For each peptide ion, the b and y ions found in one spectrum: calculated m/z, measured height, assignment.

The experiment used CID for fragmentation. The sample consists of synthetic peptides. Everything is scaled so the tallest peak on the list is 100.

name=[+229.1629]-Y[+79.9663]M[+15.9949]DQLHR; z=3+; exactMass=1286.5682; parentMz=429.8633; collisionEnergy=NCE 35
m/z|int|assignment
156.593|15.0|y2 2+
175.119|57.0|y1
213.135|11.0|y3 2+
277.164|62.0|y4 2+
312.178|100.0|y2
334.677|7.0|y5 2+
408.195|20.0|y6 2+
425.262|56.0|y3
473.200|19.0|b1
553.320|5.0|y4
557.236|61.0|b6 2+
620.235|10.0|b2
668.347|3.0|y5
735.262|90.0|b3
863.321|28.0|b4
976.405|15.0|b5
$$$$

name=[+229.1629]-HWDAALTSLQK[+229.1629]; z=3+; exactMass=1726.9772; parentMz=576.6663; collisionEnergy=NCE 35
m/z|int|assignment
252.671|2.1|y2 2+
309.213|3.2|y3 2+
352.729|2.1|y4 2+
370.190|2.1|b4 2+
376.276|32.6|y1
403.253|3.2|y5 2+
405.708|10.5|b5 2+
459.795|2.1|y6 2+
462.250|16.8|b6 2+
504.334|100.0|y2
512.774|12.6|b7 2+
556.290|20.0|b8 2+
612.832|12.6|b9 2+
617.418|11.6|y3
668.335|3.2|b3
676.862|53.7|b10 2+
704.450|10.5|y4
739.372|1.1|b4
805.498|5.3|y5
810.410|4.2|b5
923.494|5.3|b6
1024.541|2.1|b7
$$$$

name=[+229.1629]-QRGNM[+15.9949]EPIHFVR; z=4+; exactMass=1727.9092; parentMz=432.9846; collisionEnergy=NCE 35
m/z|int|assignment
274.187|13.3|y2
279.661|86.7|y4 2+
384.729|33.3|y6 2+
416.718|6.7|b5 2+
421.256|100.0|y3
436.894|13.3|b9 3+
449.251|33.3|y7 2+
481.240|60.0|b6 2+
485.917|6.7|b10 3+
529.766|26.7|b7 2+
558.315|46.7|y4
586.308|100.0|b8 2+
$$$$

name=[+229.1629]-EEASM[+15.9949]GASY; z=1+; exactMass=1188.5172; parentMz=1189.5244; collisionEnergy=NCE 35
m/z|int|assignment
359.213|7.0|b1
488.255|34.0|b2
559.292|40.0|b3
631.239|2.0|y6
646.325|41.0|b4
702.276|3.0|y7
793.360|29.0|b5
831.319|3.0|y8
850.381|24.0|b6
921.419|100.0|b7
1008.451|74.0|b8
$$$$

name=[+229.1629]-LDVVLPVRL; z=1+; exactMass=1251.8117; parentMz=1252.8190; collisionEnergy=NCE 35
m/z|int|assignment
458.281|18.0|b2
484.324|5.0|y4
557.350|16.0|b3
597.408|3.0|y5
656.418|33.0|b4
696.477|3.0|y6
769.502|39.0|b5
795.545|100.0|y7
866.555|3.0|b6
910.572|6.0|y8
965.623|6.0|b7
1121.724|14.0|b8
$$$$

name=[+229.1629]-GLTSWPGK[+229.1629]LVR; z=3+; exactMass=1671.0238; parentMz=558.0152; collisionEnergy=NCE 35
m/z|int|assignment
175.119|17.3|y1
274.187|1.9|y2
287.192|5.8|b1
372.768|5.8|y4 2+
387.271|3.8|y3
400.276|9.6|b2
401.279|5.8|y5 2+
449.805|48.1|y6 2+
501.323|15.4|b3
542.845|50.0|y7 2+
586.361|11.5|y8 2+
588.355|51.9|b4
636.885|19.2|y9 2+
643.387|42.3|b8 2+
693.427|15.4|y10 2+
699.929|82.7|b9 2+
744.529|3.8|y4
749.463|100.0|b10 2+
774.435|32.7|b5
801.551|5.8|y5
898.604|28.9|y6
1084.683|1.9|y7
1171.715|1.9|y8
$$$$

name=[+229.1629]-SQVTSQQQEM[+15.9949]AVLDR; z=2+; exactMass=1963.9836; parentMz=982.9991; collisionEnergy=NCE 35
m/z|int|assignment
290.146|2.4|y2
317.202|17.1|b1
403.230|26.8|y3
445.261|53.7|b2
502.298|17.1|y4
544.329|70.8|b3
573.336|21.9|y5
645.377|53.7|b4
720.371|29.3|y6
732.409|34.2|b5
849.413|14.6|y7
860.468|46.3|b6
988.526|29.3|b7
1105.531|21.9|y9
1116.585|34.2|b8
1233.589|17.1|y10
1245.627|68.3|b9
1320.621|36.6|y11
1392.663|14.6|b10
1421.669|61.0|y12
1463.700|14.6|b11
1520.737|21.9|y13
1562.768|34.2|b12
1648.796|9.8|y14
1675.852|9.8|b13
1790.879|100.0|b14
$$$$

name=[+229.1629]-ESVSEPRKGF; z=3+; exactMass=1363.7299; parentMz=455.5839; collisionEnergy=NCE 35
m/z|int|assignment
166.086|8.0|y1
223.108|5.0|y2
254.156|4.0|y4 2+
302.682|100.0|y5 2+
351.203|3.0|y3
359.213|6.0|b1
367.203|3.0|y6 2+
410.719|19.0|y7 2+
446.245|50.0|b2
503.769|5.0|y9 2+
507.304|3.0|y4
545.313|25.0|b3
571.822|16.0|b8 2+
600.333|18.0|b9 2+
604.357|49.0|y5
632.345|13.0|b4
733.399|7.0|y6
761.388|32.0|b5
820.431|7.0|y7
$$$$

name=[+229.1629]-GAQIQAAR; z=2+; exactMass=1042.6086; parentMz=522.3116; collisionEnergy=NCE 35
m/z|int|assignment
175.119|54.0|y1
246.156|6.0|y2
287.192|15.0|b1
317.193|8.0|y3
358.229|27.0|b2
379.219|1.0|y7 2+
445.252|24.0|y4
486.287|100.0|b3
558.336|27.0|y5
599.371|52.0|b4
686.394|23.0|y6
727.430|54.0|b5
757.432|17.0|y7
798.467|37.0|b6
869.504|84.0|b7
$$$$

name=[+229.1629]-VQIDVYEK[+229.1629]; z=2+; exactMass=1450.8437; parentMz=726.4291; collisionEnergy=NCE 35
m/z|int|assignment
329.239|27.0|b1
376.276|29.0|y1
457.297|39.0|b2
505.318|18.0|y2
562.313|1.0|y7 2+
570.381|15.0|b3
668.382|33.0|y3
685.408|100.0|b4
767.450|85.0|y4
784.477|24.0|b5
882.477|44.0|y5
947.540|16.0|b6
995.561|30.0|y6
1076.583|30.0|b7
1123.620|50.0|y7
$$$$

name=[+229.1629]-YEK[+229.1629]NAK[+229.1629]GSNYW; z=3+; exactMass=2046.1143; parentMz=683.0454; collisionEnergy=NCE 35
m/z|int|assignment
368.160|9.5|y2
393.234|14.3|b1
440.271|19.1|b3 2+
497.292|42.9|b4 2+
522.276|81.0|b2
532.811|23.8|b5 2+
711.440|38.1|b6 2+
739.950|14.3|b7 2+
763.430|57.2|y9 2+
783.466|19.1|b8 2+
827.951|71.4|y10 2+
840.488|100.0|b9 2+
879.534|4.8|b3
922.019|66.7|b10 2+
983.515|19.1|y6
993.577|4.8|b4
1054.552|14.3|y7
1064.614|4.8|b5
1168.595|9.5|y8
$$$$

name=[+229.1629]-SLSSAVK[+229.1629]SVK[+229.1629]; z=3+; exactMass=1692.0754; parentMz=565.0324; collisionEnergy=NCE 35
m/z|int|assignment
188.642|7.2|y1 2+
317.202|36.1|b1
376.276|100.0|y1
430.286|30.1|b2
460.321|74.7|y4 2+
475.344|32.5|y2
509.855|28.9|y5 2+
517.318|22.9|b3
545.373|20.5|y6 2+
566.361|19.3|b7 2+
588.889|48.2|y7 2+
604.350|22.9|b4
609.877|47.0|b8 2+
632.405|66.3|y8 2+
659.411|37.4|b9 2+
675.387|42.2|b5
688.948|49.4|y9 2+
774.456|42.2|b6
919.634|16.9|y4
1018.703|6.0|y5
1089.740|3.6|y6
1131.714|2.4|b7
1176.772|1.2|y7
1218.746|2.4|b8
1376.888|1.2|y9
$$$$

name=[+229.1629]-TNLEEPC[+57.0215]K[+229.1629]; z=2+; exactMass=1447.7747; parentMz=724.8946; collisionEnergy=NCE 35
m/z|int|assignment
331.218|8.0|b1
376.276|17.0|y1
445.261|17.0|b2
446.226|4.0|y5 2+
536.306|6.0|y2
558.345|16.0|b3
559.789|4.0|y7 2+
633.359|100.0|y3
687.387|40.0|b4
762.402|26.0|y4
816.430|72.0|b5
891.444|21.0|y5
913.483|2.0|b6
1004.528|10.0|y6
1073.513|5.0|b7
1118.571|14.0|y7
$$$$